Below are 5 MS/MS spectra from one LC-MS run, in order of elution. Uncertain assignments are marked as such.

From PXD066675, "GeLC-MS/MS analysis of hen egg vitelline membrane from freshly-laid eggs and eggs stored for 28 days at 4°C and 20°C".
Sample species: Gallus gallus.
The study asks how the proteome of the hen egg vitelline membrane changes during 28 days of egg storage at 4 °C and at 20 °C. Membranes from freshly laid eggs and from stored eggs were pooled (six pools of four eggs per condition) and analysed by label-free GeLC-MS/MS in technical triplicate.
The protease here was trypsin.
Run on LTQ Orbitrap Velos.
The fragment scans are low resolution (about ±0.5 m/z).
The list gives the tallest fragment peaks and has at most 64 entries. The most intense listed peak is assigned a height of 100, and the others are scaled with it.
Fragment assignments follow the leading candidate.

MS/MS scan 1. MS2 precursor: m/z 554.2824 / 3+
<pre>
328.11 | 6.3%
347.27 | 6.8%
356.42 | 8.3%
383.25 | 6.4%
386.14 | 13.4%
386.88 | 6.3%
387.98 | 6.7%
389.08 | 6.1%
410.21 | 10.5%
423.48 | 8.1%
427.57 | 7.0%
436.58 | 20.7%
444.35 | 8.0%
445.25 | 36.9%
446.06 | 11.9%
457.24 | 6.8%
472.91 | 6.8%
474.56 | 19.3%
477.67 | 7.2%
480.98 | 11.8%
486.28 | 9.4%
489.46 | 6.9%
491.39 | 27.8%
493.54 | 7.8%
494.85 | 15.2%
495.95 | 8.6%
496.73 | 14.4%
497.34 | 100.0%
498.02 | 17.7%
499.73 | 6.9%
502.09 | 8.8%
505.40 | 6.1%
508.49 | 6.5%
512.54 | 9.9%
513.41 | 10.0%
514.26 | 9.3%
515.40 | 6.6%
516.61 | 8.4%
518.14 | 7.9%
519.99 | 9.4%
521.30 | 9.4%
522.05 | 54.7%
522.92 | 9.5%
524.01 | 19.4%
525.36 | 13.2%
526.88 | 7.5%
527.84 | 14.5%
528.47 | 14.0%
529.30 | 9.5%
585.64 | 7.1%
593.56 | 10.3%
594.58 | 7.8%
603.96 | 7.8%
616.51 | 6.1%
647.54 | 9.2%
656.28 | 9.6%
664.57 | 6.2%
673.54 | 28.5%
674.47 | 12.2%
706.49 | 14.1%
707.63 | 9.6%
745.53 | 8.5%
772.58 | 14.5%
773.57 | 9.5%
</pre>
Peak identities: 474.56 is y3; 673.54 is y5; 772.58 is y6; 386.88 is y6(2+); 472.91 is y7(2+); 616.51 is b5; 445.25 is b7(2+); 494.85 is b8(2+); 674.47 is y5 13C
ID: NRC(cam)KGTD(cam)VQAWIR
P(correct): 0.25
Also possible: (cam)-NRC(cam)KGTDVQAWIR [0.20]; NRC(cam)K(cam)GTDVQAWIR [0.10]

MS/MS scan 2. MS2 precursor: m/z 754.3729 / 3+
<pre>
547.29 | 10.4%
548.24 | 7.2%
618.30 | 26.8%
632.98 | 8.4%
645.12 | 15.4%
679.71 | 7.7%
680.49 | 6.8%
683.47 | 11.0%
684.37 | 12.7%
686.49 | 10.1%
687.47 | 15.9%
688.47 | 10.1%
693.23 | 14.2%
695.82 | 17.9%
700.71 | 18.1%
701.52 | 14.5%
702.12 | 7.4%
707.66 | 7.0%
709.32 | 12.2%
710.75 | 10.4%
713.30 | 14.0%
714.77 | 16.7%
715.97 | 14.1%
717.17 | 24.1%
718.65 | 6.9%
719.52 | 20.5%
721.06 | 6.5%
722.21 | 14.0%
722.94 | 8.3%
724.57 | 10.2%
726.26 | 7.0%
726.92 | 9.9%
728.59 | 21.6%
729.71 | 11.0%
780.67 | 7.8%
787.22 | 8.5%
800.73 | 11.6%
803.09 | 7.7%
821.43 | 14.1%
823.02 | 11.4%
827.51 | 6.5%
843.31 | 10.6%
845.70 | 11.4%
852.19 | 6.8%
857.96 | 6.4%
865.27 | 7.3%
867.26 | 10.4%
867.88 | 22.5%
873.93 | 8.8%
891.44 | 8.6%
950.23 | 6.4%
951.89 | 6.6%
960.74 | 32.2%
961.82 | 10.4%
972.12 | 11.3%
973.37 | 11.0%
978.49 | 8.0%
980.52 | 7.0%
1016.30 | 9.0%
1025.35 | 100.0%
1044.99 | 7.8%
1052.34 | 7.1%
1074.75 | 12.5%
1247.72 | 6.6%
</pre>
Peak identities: 547.29 is y5; 618.30 is y6; 645.12 is y12(2+); 695.82 is y13(2+); 780.67 is y15(2+); 867.88 is y16(2+); 960.74 is y18(2+); 1025.35 is y19(2+); 1074.75 is y20(2+); 702.12 is b6; 973.37 is b9; 709.32 is b13(2+); 857.96 is b16(2+); 972.12 is b18(2+); 827.51 is y8-H2O; 684.37 is b6-H2O
ID: IVEGEC(pam)GLTGKEEVQAEVGSR
P(correct): 0.70

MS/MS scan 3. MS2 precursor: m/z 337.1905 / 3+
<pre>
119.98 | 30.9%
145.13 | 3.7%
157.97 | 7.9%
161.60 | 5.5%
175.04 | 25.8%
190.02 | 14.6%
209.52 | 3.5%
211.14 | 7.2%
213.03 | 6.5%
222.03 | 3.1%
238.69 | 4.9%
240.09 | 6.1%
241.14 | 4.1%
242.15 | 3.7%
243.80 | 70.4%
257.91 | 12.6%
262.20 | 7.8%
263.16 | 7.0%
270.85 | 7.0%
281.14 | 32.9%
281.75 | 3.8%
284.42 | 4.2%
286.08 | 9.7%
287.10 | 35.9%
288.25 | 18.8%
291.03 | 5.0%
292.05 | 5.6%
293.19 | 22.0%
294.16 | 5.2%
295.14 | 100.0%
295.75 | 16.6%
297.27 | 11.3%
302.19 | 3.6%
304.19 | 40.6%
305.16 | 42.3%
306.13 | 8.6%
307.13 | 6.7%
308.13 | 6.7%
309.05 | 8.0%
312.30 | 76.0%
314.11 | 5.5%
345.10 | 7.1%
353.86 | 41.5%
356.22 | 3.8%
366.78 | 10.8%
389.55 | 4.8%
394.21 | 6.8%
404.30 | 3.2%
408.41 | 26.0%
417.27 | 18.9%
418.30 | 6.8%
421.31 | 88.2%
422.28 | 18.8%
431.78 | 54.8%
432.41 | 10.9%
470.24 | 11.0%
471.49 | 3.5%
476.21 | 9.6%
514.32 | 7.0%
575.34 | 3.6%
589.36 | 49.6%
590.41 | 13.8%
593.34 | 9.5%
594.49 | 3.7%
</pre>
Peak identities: 175.04 is y1; 421.31 is y3; 593.34 is y4; 297.27 is y4(2+); 353.86 is y5(2+); 431.78 is y6(2+); 304.19 is b2; 417.27 is b3; 589.36 is b4; 295.14 is b4(2+); 286.08 is b2-H2O or b4-H2O(2+); 119.98 is Imm-F; 422.28 is y3 13C; 590.41 is b4 13C; 594.49 is y4 13C
ID: FRID(cam)VFR
P(correct): 0.90
From protein: Zona pellucida sperm-binding protein 3 (ZP3, P79762)

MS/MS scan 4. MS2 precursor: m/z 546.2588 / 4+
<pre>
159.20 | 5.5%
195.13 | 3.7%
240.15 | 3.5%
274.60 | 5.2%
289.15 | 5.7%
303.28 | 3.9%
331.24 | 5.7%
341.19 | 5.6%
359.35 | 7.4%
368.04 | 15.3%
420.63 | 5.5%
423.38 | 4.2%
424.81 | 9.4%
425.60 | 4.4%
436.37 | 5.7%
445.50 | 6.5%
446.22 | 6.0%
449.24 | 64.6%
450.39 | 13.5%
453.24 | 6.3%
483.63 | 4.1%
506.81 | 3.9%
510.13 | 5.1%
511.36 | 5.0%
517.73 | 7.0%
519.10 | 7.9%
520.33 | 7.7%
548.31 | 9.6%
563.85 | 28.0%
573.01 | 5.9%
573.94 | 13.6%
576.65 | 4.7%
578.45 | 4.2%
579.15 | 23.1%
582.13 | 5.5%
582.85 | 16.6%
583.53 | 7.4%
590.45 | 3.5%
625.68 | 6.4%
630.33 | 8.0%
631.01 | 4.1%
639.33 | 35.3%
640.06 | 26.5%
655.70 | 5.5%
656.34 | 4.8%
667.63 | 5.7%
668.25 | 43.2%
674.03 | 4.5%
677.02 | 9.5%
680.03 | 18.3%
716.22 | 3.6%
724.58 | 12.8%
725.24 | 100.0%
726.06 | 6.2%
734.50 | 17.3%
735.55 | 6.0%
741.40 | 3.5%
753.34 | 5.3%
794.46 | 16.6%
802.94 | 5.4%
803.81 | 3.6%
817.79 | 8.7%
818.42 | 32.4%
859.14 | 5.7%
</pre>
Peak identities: 289.15 is y3; 449.24 is y4; 548.31 is y5; 734.50 is y6; 368.04 is y6(2+); 424.81 is y7(2+); 741.40 is y13(2+); 195.13 is b2; 582.85 is b10(2+); 639.33 is b11(2+); 668.25 is b12(2+); 725.24 is b13(2+); 817.79 is b14(2+); 573.94 is b10-H2O(2+); 159.20 is Imm-W; 450.39 is y4 13C; 735.55 is y6 13C
ID: HGLDN(deam)YRGYSLGNWVC(cam)AAK
P(correct): 0.90
From protein: Lysozyme C (LYZ, P00698)

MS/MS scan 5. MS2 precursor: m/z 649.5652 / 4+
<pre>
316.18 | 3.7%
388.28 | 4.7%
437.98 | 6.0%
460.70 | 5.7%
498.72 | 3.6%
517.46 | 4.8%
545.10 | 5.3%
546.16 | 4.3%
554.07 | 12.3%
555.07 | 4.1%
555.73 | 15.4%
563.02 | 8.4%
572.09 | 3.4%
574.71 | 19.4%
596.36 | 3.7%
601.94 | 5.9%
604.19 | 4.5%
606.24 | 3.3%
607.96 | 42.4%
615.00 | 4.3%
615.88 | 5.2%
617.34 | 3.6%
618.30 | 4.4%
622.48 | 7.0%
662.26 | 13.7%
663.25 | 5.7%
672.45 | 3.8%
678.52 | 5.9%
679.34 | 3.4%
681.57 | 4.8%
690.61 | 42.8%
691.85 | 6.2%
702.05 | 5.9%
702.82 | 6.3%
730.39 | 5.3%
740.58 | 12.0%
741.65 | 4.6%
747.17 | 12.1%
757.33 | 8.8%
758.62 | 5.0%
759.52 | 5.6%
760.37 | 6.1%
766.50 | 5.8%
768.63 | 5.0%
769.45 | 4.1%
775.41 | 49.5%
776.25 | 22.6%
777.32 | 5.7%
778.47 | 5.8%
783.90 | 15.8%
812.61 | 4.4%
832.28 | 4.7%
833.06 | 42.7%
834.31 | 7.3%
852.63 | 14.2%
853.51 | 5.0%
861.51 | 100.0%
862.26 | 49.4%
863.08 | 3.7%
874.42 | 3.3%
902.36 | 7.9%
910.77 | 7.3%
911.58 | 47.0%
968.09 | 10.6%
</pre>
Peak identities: 554.07 is y9(2+); 690.61 is y11(2+); 747.17 is y12(2+); 833.06 is y14(2+); 555.73 is y14(3+); 861.51 is y15(2+); 574.71 is y15(3+); 607.96 is y16(3+); 563.02 is b5; 662.26 is b6; 874.42 is b8; 757.33 is b7-H2O; 775.41 is b7 or y13(2+); 663.25 is b6 13C
ID: C(cam)SDEAVLVGDGLSWGRFGPW(ox)SKR
P(correct): 0.30
Also possible: C(cam)SDEAVLVGDGLSWGRFGP(ox)WSKR [0.25]; C(cam)SDEAVLVGDGLSW(ox)GRFGPWSKR [0.15]